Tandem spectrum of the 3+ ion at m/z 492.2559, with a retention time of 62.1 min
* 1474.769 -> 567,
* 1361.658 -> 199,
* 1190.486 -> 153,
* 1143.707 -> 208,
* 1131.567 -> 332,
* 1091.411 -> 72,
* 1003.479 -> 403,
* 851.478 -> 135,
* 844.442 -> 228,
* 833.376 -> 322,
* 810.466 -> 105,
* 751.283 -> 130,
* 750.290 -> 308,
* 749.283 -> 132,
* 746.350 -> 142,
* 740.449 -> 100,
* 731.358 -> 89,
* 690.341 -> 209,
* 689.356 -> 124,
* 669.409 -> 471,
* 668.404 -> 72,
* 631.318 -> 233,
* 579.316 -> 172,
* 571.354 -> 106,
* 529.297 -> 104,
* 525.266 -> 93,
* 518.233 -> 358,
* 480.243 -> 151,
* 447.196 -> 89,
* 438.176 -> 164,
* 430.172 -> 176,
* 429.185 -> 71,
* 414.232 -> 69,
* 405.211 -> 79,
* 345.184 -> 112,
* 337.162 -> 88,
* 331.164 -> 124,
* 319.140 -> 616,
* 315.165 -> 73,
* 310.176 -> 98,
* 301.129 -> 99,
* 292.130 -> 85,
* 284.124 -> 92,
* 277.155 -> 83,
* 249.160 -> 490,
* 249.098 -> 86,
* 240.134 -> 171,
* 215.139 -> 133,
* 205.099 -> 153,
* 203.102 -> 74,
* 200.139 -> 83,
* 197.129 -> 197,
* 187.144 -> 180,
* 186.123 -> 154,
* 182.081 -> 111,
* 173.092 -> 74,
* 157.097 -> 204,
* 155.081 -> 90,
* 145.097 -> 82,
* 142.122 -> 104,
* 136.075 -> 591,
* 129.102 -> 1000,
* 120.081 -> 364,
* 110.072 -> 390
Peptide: ITEKGISDLAQHY
Confidence: 0.99
Modified residues: none; Share of listed intensity explained: 41%; Protein: T-complex protein 1 subunit gamma (CCT3, P49368); Protein's organism: Homo sapiens; Precursor neutral mass: 1473.746 Da
Peak identities: 110.072 (H immonium) | 136.075 (Y immonium) | 182.081 (y1+) | 187.144 (a2+) | 197.129 (b2-H2O+) | 215.139 (b2+) | 301.129 (y2-H2O+) | 315.165 (int. EKG) | 319.140 (y2+) | 337.162 (int. AQH) | 429.185 (y3-H2O+) | 430.172 (y3-NH3+) | 447.196 (y3+) | 518.233 (y4+) | 529.297 (b5+) | 631.318 (y5+) | 746.350 (y6+) | 833.376 (y7+) | 844.442 (b8+) | 1003.479 (y9+) | 1131.567 (y10+) | 1361.658 (y12+)

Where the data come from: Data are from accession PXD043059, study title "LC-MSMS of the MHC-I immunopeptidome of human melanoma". Source organism: Homo sapiens. Conditions of this sample: extract: MHC class I immunoprecipitated peptides. No enzymatic digestion preceded the measurement of these peptides. These spectra were measured on orbitrap.